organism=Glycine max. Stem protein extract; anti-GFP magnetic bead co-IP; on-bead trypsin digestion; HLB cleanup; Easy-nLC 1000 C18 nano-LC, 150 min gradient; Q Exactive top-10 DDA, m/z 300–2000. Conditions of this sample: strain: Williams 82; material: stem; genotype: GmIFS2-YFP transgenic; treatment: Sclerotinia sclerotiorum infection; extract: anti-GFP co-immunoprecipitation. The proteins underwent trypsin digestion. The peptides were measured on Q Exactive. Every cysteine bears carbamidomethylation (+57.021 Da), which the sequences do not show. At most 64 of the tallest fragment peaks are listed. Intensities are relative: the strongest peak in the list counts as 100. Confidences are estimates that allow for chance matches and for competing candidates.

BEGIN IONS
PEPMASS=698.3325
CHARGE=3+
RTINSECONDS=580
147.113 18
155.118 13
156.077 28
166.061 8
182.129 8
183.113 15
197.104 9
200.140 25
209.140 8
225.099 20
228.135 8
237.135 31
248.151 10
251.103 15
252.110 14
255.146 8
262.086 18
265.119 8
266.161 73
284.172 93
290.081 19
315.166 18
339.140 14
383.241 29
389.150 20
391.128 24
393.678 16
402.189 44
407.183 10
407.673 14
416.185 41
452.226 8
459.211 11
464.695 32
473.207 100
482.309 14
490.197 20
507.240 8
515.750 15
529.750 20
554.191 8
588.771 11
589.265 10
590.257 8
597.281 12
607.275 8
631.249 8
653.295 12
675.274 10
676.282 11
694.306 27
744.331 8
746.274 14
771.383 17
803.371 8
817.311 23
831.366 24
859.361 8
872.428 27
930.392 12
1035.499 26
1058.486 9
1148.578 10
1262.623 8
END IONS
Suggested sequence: KADYESHNLYTCEVVHK, 99%
Elemental formula: C91H137N25O30S
Calculated mass: 2091.9684 Da
Precursor error: +3.5 ppm
Intensity explained: 75%
Bond coverage: 13 of 16
Specificity: one end was not made by the enzyme
Matched peaks: 473.21: b8(2+); 284.17: y2; 266.16: y2-H2O; 416.19: b7(2+); 464.70: b8-NH3(2+); 237.14: internal VH; 383.24: y3; 872.43: y7; 694.31: b6; 1035.50: y8; 200.14: b2; 391.13: internal TCE; 831.37: b7; 529.75: b9(2+); 490.20: internal TCEV; 225.10: internal SH; 389.15: internal CEV; 290.08: internal CE; 147.11: y1; 315.17: b3; 262.09: internal TC; 771.38: y6; 183.11: b2-NH3; 407.67: b7-NH3(2+); 252.11: internal HN; 482.31: y4; 339.14: b6-NH3(2+); 653.30: b11-NH3(2+); 589.27: b5-H2O; 1148.58: y9; 407.18: b7-H2O(2+); 1058.49: b9; 197.10: internal SH-CO; 554.19: internal YTCE; 209.14: internal VH-CO; 1262.62: y10; 452.23: internal SHNL; 182.13: b2-H2O; 607.28: b5; 228.14: internal NL; 803.37: a7; 265.12: internal YT